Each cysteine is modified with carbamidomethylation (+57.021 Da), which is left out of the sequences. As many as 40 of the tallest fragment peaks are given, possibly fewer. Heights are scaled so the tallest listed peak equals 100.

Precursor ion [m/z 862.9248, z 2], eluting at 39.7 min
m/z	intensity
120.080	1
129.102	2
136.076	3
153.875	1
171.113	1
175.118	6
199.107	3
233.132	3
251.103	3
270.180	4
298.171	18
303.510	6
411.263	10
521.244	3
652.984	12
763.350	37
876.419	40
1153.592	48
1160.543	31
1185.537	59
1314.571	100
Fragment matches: y1 +R (175.12) | y7 (763.35) | y8 +I (876.42) | y11 +GHD (1185.54) | y12 +E (1314.57) | b2 +(+27.99)-VA (199.11) | b3 +V (298.17) | b4 +I (411.26) | a2 (171.11) | a3 (270.18)
Peptide: (+27.99)-VAVIEGHDIGGTCVNR, probability 35%; else something else, probability 65%
Observed mass: 1723.835 Da

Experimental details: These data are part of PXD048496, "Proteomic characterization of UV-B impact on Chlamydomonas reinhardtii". The biological source of the sample is Chlamydomonas reinhardtii. Digestion enzyme: trypsin. Measured on Q Exactive HF.